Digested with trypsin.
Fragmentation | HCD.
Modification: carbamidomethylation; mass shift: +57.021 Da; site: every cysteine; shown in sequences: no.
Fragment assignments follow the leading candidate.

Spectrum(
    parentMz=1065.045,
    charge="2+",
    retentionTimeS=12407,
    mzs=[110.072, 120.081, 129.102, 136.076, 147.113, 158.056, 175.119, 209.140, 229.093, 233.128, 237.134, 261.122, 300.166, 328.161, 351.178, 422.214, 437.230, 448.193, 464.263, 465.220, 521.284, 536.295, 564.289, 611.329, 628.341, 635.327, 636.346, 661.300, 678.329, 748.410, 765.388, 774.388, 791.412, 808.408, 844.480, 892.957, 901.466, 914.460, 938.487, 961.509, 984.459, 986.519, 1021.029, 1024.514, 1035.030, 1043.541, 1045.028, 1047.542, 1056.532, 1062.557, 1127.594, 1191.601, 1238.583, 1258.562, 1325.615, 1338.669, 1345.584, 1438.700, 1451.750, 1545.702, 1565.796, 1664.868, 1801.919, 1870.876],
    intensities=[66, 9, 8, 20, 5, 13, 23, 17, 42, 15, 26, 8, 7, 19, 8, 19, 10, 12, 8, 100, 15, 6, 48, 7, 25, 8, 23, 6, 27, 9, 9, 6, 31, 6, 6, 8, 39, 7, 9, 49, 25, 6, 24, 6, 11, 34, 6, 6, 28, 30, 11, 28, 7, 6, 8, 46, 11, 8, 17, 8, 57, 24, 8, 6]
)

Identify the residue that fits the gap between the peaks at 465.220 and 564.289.
It works out to 99.069, which fits valine (V) (residue mass 99.068).

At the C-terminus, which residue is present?
R, that is, arginine.

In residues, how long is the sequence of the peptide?
Its length is 18 residues.

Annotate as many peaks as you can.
[(175.119, "y1 +R"), (636.346, "y5"), (765.388, "y6 +E"), (961.509, "y8 +PV"), (1062.557, "y9 +T"), (1191.601, "y10 +E"), (1338.669, "y11 +F"), (1451.750, "y12 +L"), (1565.796, "y13 +N"), (1664.868, "y14 +V"), (1801.919, "y15 +H"), (901.466, "y15 2+"), (986.519, "y17 2+ +AV"), (158.056, "b1 +(+43.01)-N"), (229.093, "b2 +A"), (328.161, "b3 +V"), (465.220, "b4 +H"), (564.289, "b5 +V"), (678.329, "b6 +N"), (791.412, "b7 +L"), (938.487, "b8 +F"), (892.957, "y15-NH3 2+"), (448.193, "b4-NH3"), (661.300, "b6-NH3"), (774.388, "b7-NH3"), (300.166, "a3"), (536.295, "a5"), (1056.532, "precursor-NH3 2+"), (209.140, "internal-VH-CO"), (237.134, "internal-VH"), (351.178, "internal-HVN"), (464.263, "internal-HVNL"), (110.072, "Imm-H"), (120.081, "Imm-F"), (136.076, "Imm-Y")]

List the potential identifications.
(+43.01)-NAVHVNLFETPVEAQYVR (prob. 99%)

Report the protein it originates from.
Lactadherin (MFGE8, Q08431), residues 189 to 206.

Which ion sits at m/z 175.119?
At m/z 175.119: y1, corresponding to the last residue (R), charge 1+.

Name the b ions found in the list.
b1, b2, b3, b4, b5, b6, b7 and b8.

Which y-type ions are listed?
y1, y5, y6, y8, y9, y10, y11, y12, y13, y14, y15 and y17.